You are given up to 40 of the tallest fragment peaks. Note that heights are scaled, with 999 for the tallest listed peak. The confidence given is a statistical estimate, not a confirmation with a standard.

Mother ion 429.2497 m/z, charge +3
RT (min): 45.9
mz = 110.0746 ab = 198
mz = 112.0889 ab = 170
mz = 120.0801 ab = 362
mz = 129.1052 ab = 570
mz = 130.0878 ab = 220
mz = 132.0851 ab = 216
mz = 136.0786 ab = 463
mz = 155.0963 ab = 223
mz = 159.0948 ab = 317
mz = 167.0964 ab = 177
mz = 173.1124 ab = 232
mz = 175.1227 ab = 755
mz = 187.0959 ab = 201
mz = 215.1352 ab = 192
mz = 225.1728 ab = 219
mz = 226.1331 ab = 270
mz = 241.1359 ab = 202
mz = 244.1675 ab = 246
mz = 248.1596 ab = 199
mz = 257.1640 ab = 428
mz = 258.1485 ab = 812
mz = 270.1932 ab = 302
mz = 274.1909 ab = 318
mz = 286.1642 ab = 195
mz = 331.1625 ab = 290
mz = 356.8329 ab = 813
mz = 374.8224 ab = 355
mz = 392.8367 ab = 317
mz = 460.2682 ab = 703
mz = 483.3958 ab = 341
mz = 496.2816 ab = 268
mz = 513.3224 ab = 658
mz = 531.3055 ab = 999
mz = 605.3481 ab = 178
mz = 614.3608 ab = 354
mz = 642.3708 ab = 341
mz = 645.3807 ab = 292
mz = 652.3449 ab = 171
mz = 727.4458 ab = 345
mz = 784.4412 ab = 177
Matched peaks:
  175.1227 y1 +R
  274.1909 y2 +V
  460.2682 y3 +W
  531.3055 y4 +A
  270.1932 b2 +RL
  513.3224 b4 +KD
  257.1640 b4++
  642.3708 b5 +E
  496.2816 b4-NH3
  248.1596 b4-H2O++
  112.0889 immonium R-NH3
  159.0948 immonium W
ID: RLKDELAWVR
Reliability: 0.99
Other possibilities: none
Chemical formula: C58H96N18O15; Bond coverage: 7 of 9; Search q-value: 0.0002; Species: Corynebacterium glutamicum; Observed mass: 1284.727 Da

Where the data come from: Biological source: Corynebacterium glutamicum ATCC 13032. The sample: strain: ATCC 13032; genotype: wild type; material: cells; medium: glucose minimal medium; time: late exponential phase; treatment: regular iron; dose: 36 µM iron. The digest was prepared with trypsin. Instrument: TripleTOF 6600.